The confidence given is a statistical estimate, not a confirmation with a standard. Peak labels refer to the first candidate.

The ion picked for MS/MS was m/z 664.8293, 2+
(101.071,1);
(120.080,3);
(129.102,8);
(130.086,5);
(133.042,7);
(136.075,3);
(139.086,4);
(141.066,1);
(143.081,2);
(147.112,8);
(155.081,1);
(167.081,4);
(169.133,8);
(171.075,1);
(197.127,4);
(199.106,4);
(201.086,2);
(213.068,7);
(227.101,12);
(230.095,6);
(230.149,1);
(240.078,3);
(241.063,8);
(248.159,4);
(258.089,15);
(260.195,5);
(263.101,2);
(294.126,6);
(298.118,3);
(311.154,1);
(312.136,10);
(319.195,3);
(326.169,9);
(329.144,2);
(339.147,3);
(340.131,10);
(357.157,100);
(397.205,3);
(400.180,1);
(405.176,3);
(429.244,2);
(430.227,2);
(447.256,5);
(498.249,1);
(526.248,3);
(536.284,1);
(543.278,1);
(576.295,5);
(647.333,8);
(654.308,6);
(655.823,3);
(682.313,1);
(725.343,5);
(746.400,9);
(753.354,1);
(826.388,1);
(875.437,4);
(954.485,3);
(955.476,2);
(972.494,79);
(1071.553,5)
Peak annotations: -
Leading candidate: unidentified
Measured neutral mass: 1327.644 Da

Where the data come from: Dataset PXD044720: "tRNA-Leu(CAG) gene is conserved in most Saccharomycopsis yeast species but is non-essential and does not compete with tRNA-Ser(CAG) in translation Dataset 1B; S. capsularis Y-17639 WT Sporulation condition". In terms of species, the sample is from Saccharomycopsis capsularis. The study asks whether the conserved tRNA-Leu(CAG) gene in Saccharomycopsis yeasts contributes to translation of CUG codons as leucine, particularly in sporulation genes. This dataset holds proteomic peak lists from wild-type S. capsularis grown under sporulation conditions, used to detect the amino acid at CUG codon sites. Sample details: strain: Y-17639; genotype: wild type; material: cells; medium: YM agar; time: 24 days; condition: sporulation. The peptides come from proteins digested with trypsin. Instrument for these spectra: Q Exactive. The peak lists were processed by MaxQuant, which moves fragments of known charge to their 1+ m/z.